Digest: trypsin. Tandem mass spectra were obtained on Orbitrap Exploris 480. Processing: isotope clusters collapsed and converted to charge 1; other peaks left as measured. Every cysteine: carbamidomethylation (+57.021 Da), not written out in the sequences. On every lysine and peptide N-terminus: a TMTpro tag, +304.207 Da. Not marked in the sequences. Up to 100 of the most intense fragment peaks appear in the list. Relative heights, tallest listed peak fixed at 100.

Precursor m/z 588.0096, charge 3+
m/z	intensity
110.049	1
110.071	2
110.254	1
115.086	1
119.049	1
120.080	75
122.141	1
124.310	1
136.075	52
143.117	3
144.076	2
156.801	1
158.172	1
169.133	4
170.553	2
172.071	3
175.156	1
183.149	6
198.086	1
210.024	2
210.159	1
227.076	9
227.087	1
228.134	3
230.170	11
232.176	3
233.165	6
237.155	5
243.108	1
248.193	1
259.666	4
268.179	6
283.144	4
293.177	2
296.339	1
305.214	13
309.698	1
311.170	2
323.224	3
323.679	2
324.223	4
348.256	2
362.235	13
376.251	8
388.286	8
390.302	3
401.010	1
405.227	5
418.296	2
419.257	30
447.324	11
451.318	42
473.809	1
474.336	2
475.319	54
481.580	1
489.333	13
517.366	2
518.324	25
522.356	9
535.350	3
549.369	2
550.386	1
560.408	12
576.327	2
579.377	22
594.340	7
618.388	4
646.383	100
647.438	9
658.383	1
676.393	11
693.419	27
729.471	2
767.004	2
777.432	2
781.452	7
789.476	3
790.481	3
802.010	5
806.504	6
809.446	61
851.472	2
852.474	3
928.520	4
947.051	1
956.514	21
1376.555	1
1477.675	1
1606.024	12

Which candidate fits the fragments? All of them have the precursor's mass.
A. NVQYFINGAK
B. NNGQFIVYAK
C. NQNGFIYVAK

Candidate A. The counts of b and y ions that match are 10 for A, 3 for B and 3 for C.

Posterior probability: 0.99
Ion assignments:
| m/z | ion |
|---|---|
| 646.383 | b3 |
| 120.080 | immonium F |
| 809.446 | b4 |
| 136.075 | immonium Y |
| 451.318 | y1 |
| 419.257 | b1 |
| 693.419 | y4 |
| 518.324 | b2 |
| 579.377 | y3 |
| 956.514 | b5 |
| 305.214 | whole tag |
| 676.393 | y4-NH3 |
| 522.356 | y2 |
| 781.452 | a4 |
| 806.504 | y5 |
| 618.388 | a3 |
| 928.520 | a5 |
| 172.071 | NG internal |
| 228.134 | VQ internal |
| 789.476 | y5-NH3 |
| 144.076 | NG-CO internal |
| 243.108 | NGA internal |